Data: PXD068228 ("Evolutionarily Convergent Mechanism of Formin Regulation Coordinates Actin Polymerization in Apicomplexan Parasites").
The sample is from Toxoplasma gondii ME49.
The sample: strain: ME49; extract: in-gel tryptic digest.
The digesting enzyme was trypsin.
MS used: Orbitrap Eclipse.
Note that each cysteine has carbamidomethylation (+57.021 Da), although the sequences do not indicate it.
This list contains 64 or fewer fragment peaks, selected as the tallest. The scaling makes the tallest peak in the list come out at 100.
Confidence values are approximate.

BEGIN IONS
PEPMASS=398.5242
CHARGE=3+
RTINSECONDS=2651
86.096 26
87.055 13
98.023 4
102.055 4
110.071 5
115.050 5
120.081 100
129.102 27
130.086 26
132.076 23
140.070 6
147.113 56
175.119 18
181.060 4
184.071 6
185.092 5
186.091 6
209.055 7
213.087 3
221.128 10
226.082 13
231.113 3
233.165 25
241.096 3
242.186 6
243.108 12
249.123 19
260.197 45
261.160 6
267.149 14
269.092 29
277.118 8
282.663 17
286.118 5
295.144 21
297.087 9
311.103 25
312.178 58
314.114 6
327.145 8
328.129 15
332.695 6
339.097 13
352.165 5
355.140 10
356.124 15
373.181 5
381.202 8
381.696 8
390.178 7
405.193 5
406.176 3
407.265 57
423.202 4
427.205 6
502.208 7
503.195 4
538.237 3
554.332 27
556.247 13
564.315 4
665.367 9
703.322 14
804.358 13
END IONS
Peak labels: 175.119 = y1, 312.178 = y2, 427.205 = y3, 556.247 = y4, 703.322 = y5, 352.165 = y5++, 804.358 = y6, 261.160 = b2, 538.237 = y4-H2O, 233.165 = a2, 86.096 = Imm-L/I, 102.055 = Imm-E, 110.071 = Imm-H, 120.081 = Imm-F
Peptide matches:
- LFETFEDHR [near certain, 99%]
PTMs: none; Formula: C54H76N14O17; Source protein: Calcium-dependent protein kinase 1 (CDPK2A, S8F5F3); Location: 336-344; Protein's organism: Toxoplasma gondii; Precursor neutral mass: 1192.551 Da; Stretches of unproven order: L1-F2